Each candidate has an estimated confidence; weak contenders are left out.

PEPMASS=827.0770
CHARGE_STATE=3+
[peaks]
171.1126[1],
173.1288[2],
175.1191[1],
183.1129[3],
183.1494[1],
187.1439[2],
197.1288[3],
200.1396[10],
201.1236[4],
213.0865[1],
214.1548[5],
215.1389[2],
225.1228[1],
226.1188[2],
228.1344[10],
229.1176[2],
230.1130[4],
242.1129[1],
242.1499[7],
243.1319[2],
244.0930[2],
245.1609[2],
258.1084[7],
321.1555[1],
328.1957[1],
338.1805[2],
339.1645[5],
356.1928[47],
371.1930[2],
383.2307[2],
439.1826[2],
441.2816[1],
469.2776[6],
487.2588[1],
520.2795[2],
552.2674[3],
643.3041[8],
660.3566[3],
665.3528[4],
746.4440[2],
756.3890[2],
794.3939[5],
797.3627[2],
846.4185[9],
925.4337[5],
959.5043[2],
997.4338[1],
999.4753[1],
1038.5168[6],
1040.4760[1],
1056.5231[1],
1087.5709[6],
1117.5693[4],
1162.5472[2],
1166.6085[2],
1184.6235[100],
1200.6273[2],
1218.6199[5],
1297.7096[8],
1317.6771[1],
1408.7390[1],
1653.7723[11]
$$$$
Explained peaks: a2 (230.1130), b2 (258.1084), b3 (371.1930), b6 (643.3041), y6 (660.3566), b7 (756.3890), y8 (846.4185), y9 (959.5043), b9 (999.4753), y11 (1117.5693), b10 (1162.5472), y12 (1218.6199)
Proposed peptide: [Carbamidomethyl]-AEISNAIDQYVTGTIGEGEDLVK
Reliability: very low, 35%
Not ruled out: another sequence or form (moderate, 65%)
Neutral mass: 2478.209 Da

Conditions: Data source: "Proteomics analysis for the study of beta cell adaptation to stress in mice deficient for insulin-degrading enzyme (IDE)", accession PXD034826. organism=Mus musculus. Sample details: strain: NOD; material: pancreatic islets. The peptides result from digestion with trypsin. Recorded on timsTOF. Where isotope peaks gave a fragment's charge, it was converted to its singly charged m/z.